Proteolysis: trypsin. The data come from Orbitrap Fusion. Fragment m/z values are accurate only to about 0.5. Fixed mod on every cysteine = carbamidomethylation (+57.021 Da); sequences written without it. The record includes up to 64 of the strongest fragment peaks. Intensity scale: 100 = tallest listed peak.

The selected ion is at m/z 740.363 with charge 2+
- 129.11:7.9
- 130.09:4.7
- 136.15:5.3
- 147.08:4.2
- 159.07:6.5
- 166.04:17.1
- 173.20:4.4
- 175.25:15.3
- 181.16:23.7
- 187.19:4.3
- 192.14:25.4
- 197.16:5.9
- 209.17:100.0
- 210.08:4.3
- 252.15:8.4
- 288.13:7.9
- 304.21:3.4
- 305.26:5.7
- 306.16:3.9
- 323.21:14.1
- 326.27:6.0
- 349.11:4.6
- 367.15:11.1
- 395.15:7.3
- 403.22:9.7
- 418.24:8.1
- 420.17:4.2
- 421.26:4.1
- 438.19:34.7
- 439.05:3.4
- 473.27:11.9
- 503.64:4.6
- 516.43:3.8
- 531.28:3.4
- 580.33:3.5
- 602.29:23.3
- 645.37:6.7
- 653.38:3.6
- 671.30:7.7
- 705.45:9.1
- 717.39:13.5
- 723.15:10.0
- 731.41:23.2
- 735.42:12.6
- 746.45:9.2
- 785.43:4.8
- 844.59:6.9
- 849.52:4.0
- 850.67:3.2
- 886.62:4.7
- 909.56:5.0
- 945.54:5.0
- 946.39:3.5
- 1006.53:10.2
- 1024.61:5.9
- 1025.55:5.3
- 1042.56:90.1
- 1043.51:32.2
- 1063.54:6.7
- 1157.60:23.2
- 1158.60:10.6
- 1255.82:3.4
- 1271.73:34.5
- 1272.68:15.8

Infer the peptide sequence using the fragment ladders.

The 2+ precursor at m/z 740.363 corresponds to a neutral mass of 1478.711 Da.

y ions read from the C-terminal end; the starting point is water plus a proton (19.018):
y1 175.25: +156.23 = R
y2 304.21: +128.96 = E
y? 418.24: +114.03 = perhaps N, or G + G
y? 531.28: +113.04 = L/I
y? 602.29: +71.01 = A
y? 844.59: +242.30 = tentatively E + L/I, or K/Q + N, order unknown
y? 945.54: +100.95 = T
y? 1042.56: +97.02 = P
y? 1157.60: +115.04 = D
y? 1271.73: +114.13 = N
From the last y ion up to MH+: 207.99 = tentatively A + H, order unknown

b ions read from the N-terminal end; the starting point is a proton (1.007):
b2 209.17: +208.16 = tentatively A + H, order unknown
b3 323.21: +114.04 = N
b4 438.19: +114.98 = D

Together the steps give [208.16 Da]NDPT[242.30 Da]AL[114.03 Da]ER, with each open stretch written as its mass. Read L as L or I.

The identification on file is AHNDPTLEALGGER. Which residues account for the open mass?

AH weighs 208.096, for the gap of 208.16.
LE weighs 242.127, for the gap of 242.30.
GG weighs 114.043, for the gap of 114.03.
The peptide's calculated mass is 1478.711 Da.

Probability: 99%
Peak assignments: 175.25 (y1) | 304.21 (y2) | 418.24 (y4) | 531.28 (y5) | 602.29 (y6) | 844.59 (y8) | 945.54 (y9) | 473.27 (y9^2) | 1042.56 (y10) | 1157.60 (y11) | 1271.73 (y12) | 209.17 (b2) | 323.21 (b3) | 438.19 (b4) | 1024.61 (y10-18) | 192.14 (b2-17) | 305.26 (b3-18) | 420.17 (b4-18) | 181.16 (a2) | 439.05 (b4 M+1) | 946.39 (y9 M+1) | 1043.51 (y10 M+1) | 1272.68 (y12 M+1)